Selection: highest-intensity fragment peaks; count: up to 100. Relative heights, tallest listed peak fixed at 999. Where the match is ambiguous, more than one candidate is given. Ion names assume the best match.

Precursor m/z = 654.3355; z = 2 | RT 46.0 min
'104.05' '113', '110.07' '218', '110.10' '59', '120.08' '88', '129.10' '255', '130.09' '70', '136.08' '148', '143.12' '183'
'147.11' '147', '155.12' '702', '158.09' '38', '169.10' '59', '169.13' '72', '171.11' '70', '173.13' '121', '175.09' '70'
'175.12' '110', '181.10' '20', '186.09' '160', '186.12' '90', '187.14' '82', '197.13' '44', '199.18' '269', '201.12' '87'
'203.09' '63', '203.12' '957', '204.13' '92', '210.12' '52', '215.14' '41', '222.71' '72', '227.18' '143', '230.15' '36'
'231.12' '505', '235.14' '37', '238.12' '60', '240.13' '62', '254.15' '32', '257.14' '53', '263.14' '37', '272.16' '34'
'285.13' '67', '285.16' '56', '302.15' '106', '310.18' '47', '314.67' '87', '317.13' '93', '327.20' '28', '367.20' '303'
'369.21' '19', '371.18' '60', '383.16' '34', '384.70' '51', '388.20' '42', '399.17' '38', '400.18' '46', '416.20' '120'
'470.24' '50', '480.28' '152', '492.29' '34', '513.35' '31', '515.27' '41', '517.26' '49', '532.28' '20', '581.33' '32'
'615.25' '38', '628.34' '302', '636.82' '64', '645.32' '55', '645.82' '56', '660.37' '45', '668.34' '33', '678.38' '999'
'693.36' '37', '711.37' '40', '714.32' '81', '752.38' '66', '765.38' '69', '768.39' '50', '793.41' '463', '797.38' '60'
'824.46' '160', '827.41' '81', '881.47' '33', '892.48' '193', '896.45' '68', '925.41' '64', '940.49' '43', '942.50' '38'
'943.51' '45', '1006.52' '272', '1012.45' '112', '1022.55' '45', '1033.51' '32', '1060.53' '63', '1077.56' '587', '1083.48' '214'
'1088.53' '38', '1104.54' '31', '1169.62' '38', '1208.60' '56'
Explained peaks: 147.11 y1; 310.18 y2; 367.20 y3; 480.28 y4; 581.33 y5; 678.38 y6; 793.41 y7; 892.48 y8; 1006.52 y9; 1077.56 y10; 1208.60 y11; 231.12 b2; 302.15 b3; 416.20 b4; 515.27 b5; 129.10 y1-H2O; 130.09 y1-NH3; 660.37 y6-H2O; 388.20 y7-H2O++; 1060.53 y10-NH3; 399.17 b4-NH3; 203.12 a2; 143.12 int(IG-CO); 158.09 int(AN-CO); 171.11 int(IG); 175.09 int(MA-CO); 186.09 int(AN); 187.14 int(TI-CO); 197.13 int(TI-H2O); 203.09 int(MA); 215.14 int(TI); 254.15 int(TIG-H2O); 272.16 int(TIG); 285.16 int(ANV); 317.13 int(MAN); 369.21 int(PTIG); 400.18 int(ANVD); 532.28 int(PTIGY); 104.05 imm. M; 136.08 imm. Y
Top hit: VMANVDPTIGYK, 0.99
Modifications: none
Calculated monoisotopic mass: 1306.6591 Da
Mass error: -2.0 ppm
Matched intensity: 58%
Cleavages seen: 11 of 11
Protein: Short/branched chain specific acyl-CoA dehydrogenase, mitochondrial (ACADSB, P45954)
Location: 219-230
Neutral mass: 1306.656 Da
Residues whose order the peaks leave open: none

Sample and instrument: The sample material stems from Homo sapiens. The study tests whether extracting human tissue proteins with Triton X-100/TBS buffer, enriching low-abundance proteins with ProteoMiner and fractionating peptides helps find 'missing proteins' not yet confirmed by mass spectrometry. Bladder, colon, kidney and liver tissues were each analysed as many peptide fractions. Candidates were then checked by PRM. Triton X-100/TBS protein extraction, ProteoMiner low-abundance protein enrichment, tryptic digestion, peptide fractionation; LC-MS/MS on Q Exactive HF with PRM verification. Sample conditions: material: kidney tissue; method: LC-MS/MS, Q Exactive HF. Tandem mass spectra were obtained by HCD.